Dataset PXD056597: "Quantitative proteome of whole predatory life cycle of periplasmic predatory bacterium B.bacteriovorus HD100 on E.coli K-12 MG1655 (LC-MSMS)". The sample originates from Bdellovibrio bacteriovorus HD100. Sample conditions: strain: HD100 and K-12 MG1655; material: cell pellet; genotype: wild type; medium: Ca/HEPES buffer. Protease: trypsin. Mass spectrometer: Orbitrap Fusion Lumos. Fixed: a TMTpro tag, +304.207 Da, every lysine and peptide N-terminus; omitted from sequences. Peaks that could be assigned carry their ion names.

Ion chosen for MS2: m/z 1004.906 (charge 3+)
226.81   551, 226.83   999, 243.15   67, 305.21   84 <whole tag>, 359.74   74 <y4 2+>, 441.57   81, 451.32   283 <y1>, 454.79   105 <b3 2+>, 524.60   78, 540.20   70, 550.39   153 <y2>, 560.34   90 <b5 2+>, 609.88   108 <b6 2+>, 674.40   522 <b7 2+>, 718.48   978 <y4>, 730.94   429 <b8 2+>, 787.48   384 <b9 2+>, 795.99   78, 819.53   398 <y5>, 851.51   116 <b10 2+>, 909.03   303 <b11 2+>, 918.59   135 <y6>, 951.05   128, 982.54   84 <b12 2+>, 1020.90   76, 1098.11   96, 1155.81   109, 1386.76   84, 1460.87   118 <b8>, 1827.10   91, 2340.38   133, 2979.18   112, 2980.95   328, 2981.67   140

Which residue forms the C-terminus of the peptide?
Lysine, written K.

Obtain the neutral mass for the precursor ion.
3011.696 Da, calculated as (m/z − 1.00728) × 3.

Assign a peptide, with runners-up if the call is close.
GNKPNVELIQDM[+15.9949]MVTPAVK [probable, 90%] or GNKPNVELIQDMM[+15.9949]VTPAVK [unlikely, 10%]

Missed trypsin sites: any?
Zero missed sites.

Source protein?
Cytochrome c domain-containing protein (Bd1611, Q6MML6), residues 28 to 46.